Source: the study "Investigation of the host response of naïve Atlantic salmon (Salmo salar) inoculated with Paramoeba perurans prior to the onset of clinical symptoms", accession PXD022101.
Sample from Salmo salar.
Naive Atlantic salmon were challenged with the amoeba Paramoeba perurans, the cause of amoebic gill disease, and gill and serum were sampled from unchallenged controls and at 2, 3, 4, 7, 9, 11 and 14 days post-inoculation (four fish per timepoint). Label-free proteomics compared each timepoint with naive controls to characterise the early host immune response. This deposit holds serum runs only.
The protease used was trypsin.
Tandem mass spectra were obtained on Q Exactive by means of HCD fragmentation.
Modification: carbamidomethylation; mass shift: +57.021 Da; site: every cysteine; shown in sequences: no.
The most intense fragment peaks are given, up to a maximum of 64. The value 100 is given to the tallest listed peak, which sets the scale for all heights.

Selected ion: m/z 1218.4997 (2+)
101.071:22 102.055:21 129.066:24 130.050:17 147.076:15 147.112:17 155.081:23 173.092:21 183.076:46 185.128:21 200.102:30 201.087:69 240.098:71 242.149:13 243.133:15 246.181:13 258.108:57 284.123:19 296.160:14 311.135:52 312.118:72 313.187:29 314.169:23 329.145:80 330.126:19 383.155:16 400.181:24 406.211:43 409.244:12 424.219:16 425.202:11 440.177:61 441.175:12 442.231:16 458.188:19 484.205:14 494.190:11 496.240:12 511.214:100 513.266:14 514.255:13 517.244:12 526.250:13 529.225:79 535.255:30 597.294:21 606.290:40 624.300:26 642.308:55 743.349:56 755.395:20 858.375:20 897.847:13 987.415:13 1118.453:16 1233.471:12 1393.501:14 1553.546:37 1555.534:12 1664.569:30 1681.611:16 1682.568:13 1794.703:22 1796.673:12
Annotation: {"101.071": "Imm-Q", "102.055": "a_1", "147.112": "y_1", "173.092": "a_2", "183.076": "b_2-H2O", "185.128": "internal AL", "200.102": "internal QA", "201.087": "b_2", "240.098": "internal EQ-H2O", "242.149": "internal LQ", "246.181": "y_2", "258.108": "internal EQ", "311.135": "internal AEQ-H2O", "312.118": "b_3-H2O", "313.187": "internal QAL", "329.145": "internal AEQ", "330.126": "b_3", "400.181": "internal AEQA", "406.211": "y_3", "440.177": "b_4-H2O", "442.231": "internal EQAL", "458.188": "b_4", "511.214": "b_5-H2O", "517.244": "y_4-H2O", "529.225": "b_5", "535.255": "y_4", "606.290": "y_5", "624.300": "b_6-H2O", "642.308": "b_6", "743.349": "y_6", "755.395": "b_7", "858.375": "y_7", "897.847": "y_14++", "987.415": "y_8", "1118.453": "y_9", "1553.546": "y_12", "1664.569": "y_13-NH3", "1681.611": "y_13", "1794.703": "y_14"}
Assignment: EAEQALLQCCDMEDHAECVK
How sure: confident
Runners-up: none
PTMs: only the fixed ones | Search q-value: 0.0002